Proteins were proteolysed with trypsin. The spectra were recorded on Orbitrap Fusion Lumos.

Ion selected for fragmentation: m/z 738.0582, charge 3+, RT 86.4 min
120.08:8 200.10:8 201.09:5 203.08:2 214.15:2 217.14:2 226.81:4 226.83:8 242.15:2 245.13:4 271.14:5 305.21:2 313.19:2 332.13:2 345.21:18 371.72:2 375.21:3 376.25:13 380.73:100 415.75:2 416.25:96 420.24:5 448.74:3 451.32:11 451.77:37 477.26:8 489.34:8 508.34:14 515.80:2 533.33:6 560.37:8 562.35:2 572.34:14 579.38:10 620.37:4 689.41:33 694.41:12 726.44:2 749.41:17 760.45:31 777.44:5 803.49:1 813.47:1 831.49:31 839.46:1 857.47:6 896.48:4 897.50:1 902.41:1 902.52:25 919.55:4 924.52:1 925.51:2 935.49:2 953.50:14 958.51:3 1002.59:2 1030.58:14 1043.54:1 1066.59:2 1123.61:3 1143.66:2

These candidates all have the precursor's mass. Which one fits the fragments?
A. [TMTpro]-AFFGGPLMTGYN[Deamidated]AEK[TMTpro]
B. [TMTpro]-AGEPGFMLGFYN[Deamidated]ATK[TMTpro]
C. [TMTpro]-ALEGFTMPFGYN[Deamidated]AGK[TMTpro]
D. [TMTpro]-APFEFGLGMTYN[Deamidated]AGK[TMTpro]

Candidate D.

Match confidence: secure, 99%
Annotation:
- 120.08: imm F
- 305.21: cleaved tag
- 376.25: b1
- 451.32: y1
- 508.34: y2
- 562.35: y3-17
- 579.38: y3
- 620.37: b3
- 694.41: y4
- 749.41: b4
- 857.47: y5
- 896.48: b5
- 925.51: a6
- 935.49: b6-18
- 953.50: b6
- 958.51: y6
- 1066.59: b7
- 1123.61: b8